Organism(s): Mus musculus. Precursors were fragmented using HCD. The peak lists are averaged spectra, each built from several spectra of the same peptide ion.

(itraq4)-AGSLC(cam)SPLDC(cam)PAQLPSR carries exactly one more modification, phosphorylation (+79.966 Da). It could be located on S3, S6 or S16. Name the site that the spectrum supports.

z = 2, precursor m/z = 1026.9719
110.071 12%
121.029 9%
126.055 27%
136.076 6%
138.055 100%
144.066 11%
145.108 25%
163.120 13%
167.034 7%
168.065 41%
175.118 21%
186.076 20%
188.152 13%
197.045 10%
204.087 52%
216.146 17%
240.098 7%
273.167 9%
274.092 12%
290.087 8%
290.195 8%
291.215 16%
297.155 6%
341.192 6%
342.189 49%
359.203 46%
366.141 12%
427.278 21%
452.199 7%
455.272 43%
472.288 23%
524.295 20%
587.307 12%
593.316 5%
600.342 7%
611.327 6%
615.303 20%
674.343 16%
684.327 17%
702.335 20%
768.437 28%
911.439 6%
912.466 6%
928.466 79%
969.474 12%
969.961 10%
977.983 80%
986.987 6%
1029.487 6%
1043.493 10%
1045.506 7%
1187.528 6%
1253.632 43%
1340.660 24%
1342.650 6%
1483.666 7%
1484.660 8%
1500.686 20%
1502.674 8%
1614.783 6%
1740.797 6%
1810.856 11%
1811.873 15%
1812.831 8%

Checked against y12 at 1340.660 and y13 at 1500.686: S3 fits, no fit for S6. The evidence from y3 at 359.203, y8 at 928.466 and y11 at 1253.632 fits S3 and not S16. (itraq4)-AGS(ph)LC(cam)SPLDC(cam)PAQLPSR, modified at S3.

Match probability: 99%
Ion assignments: 977.98 precursor-H3PO4²⁺, 928.47 y8, 342.19 b3-H3PO4, 359.20 y3, 455.27 b4-H3PO4, 1253.63 y11, 768.44 y7, 145.11 tag ion, 1340.66 y12, 472.29 y4, 175.12 y1, 702.34 b6-H3PO4, 615.30 b5-H3PO4, 1500.69 y13, 216.15 b1, 188.15 a1, 1043.49 y9, 273.17 b2, 1484.66 b13-H3PO4 isotope, 600.34 y5, 1483.67 b13-H3PO4, 1187.53 b10-H3PO4, 341.19 y3-H2O, 297.16 internal PAQ, 912.47 b8-H3PO4, 911.44 y8-NH3